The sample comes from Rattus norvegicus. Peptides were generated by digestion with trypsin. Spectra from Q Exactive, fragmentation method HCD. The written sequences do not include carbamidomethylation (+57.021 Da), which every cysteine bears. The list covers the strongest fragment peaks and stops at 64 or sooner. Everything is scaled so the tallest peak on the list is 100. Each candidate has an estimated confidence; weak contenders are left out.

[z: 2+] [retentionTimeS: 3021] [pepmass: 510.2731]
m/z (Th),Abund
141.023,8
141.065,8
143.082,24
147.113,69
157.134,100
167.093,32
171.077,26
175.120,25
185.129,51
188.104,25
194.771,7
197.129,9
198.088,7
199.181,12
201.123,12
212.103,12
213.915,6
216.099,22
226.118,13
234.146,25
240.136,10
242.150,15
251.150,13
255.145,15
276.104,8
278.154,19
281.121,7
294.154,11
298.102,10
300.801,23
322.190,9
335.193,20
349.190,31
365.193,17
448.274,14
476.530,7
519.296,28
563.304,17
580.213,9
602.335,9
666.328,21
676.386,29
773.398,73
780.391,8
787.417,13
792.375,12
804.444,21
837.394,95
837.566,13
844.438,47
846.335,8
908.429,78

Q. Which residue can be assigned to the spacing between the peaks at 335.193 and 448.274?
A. Peak-to-peak difference 113.081; matches leucine or isoleucine (L/I), residue mass 113.084.

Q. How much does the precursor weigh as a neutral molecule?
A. M = (m/z − 1.00728) × 2 = 1018.532 Da.

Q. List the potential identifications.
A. NTQLDLTSK
ID confidence: 99%

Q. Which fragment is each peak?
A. 147.113 y1, 234.146 y2, 335.193 y3, 448.274 y4, 563.304 y5, 676.386 y6, 804.444 y7, 216.099 b2, 787.417 y7-NH3, 198.088 b2-H2O, 188.104 a2
Probable co-eluting peptide: IAGNM[Oxidation]GLAMK, charge 2, m/z 511.26; its peaks: 185.129 b2, 242.150 b3, 278.154 y2, 349.190 y3, 519.296 y5, 666.328 y6, 837.394 y8, 908.429 y9